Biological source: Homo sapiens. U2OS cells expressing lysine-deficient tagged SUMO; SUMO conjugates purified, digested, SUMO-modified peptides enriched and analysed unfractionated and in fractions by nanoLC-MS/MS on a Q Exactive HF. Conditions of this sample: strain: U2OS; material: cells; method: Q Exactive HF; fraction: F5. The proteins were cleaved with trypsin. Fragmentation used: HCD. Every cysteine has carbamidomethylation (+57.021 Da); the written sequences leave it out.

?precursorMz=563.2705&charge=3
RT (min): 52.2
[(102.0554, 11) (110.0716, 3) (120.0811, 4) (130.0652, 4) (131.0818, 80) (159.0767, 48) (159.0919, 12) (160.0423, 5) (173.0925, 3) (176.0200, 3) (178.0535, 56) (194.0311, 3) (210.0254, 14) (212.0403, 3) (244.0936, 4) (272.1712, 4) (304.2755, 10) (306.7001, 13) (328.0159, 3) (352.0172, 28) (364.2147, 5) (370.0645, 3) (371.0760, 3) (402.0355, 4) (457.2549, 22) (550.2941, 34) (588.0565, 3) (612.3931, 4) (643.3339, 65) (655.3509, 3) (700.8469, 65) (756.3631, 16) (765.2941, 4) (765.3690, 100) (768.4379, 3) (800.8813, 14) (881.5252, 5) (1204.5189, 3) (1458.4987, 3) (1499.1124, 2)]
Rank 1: SAEDWWWDRLAPR
Estimated probability: 0.99
Alternative assignments: none in contention
Modified residues: none
Calculated monoisotopic mass: 1686.7903 Da
Intensity explained: 74%
Cleavages seen: 9 of 12
Protein match: F-box/LRR-repeat protein 6 (FBXL6, Q8N531)
Location: 21-33
Species: Homo sapiens
Assigned peaks: 102.0554 is Imm-E, 131.0818 is a2+, 159.0767 is b2+, 159.0919 is Imm-W, 272.1712 is y2+, 306.7001 is y5++, 364.2147 is y6++, 457.2549 is y7++, 550.2941 is y8++, 612.3931 is y5+, 643.3339 is y9++, 700.8469 is y10++, 756.3631 is y11-H2O++, 765.3690 is y11++, 800.8813 is y12++